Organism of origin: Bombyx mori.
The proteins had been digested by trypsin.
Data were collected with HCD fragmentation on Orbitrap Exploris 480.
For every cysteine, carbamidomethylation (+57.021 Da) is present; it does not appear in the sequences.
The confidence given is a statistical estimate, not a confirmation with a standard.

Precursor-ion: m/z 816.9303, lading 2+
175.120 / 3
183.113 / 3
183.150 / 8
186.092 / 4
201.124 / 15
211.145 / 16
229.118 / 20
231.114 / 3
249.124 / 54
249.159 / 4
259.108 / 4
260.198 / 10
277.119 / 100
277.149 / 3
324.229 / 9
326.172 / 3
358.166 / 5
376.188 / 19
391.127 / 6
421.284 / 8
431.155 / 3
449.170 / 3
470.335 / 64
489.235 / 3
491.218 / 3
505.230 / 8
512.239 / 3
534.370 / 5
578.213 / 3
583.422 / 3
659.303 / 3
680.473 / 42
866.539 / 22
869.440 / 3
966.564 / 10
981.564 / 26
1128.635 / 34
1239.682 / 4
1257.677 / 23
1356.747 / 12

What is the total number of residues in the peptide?
Peptide length = 14 residues.

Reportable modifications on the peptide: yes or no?
Nope.

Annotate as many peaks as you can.
260.198 = y2 +IK, 470.335 = y4 +PL, 583.422 = y5 +L, 680.473 = y6 +P, 866.539 = y8 +GE, 981.564 = y9 +D, 1128.635 = y10 +F, 1257.677 = y11 +E, 1356.747 = y12 +V, 277.119 = b2 +FE, 376.188 = b3 +V, 505.230 = b4 +E, 259.108 = b2-H2O, 249.124 = a2, 183.150 = PL-CO internal, 201.124 = EV-CO internal, 211.145 = PL internal, 229.118 = EV internal, 324.229 = LPL internal, 421.284 = PLPL internal, 449.170 = EFDG internal, 491.218 = VEFD internal, 534.370 = PLPLI internal

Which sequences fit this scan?
FEVEFDGEPLPLIK
How sure: very high, 99%
Other possibilities: -

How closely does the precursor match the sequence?
The expected m/z is 816.9296, making the error +0.8 ppm.

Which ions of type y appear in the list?
y2, y4, y5, y6, y8, y9, y10, y11 and y12.

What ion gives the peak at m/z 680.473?
The m/z 680.473 peak is y6, meaning the last 6 residues (PLPLIK), charge 1+.